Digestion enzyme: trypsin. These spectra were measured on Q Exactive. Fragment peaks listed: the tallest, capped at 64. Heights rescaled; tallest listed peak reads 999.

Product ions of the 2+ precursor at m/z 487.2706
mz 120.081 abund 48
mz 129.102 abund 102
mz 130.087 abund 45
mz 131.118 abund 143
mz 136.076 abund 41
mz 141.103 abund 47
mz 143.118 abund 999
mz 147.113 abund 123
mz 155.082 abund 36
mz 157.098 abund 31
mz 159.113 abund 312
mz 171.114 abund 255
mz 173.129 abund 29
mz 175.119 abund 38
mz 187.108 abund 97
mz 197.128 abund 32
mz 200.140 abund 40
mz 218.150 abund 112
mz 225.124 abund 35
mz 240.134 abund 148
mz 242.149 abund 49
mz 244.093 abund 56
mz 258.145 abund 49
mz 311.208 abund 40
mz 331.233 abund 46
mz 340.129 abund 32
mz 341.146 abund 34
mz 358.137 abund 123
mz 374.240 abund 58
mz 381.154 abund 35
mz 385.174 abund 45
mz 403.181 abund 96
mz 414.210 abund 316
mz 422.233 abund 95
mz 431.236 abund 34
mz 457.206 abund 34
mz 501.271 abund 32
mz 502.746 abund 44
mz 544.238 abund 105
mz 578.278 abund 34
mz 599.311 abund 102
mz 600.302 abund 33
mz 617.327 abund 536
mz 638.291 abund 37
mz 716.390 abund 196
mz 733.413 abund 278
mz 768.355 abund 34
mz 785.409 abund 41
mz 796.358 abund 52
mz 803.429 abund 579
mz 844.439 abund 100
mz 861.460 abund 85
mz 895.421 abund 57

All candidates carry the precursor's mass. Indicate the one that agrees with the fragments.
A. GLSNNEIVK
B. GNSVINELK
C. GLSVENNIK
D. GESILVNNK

Option C. b and y ion matches: 5 for A, 1 for B, 8 for C and 1 for D.

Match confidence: high
Fragment matches: {"147.113": "y1", "374.240": "y3", "617.327": "y5", "716.390": "y6", "803.429": "y7", "171.114": "b2", "258.145": "b3", "600.302": "b6", "129.102": "y1-H2O", "130.087": "y1-NH3", "599.311": "y5-H2O", "785.409": "y7-H2O", "240.134": "b3-H2O", "143.118": "a2", "159.113": "internal SV-CO", "187.108": "internal SV", "244.093": "internal EN", "340.129": "internal ENN-H2O", "358.137": "internal ENN", "457.206": "internal VENN"}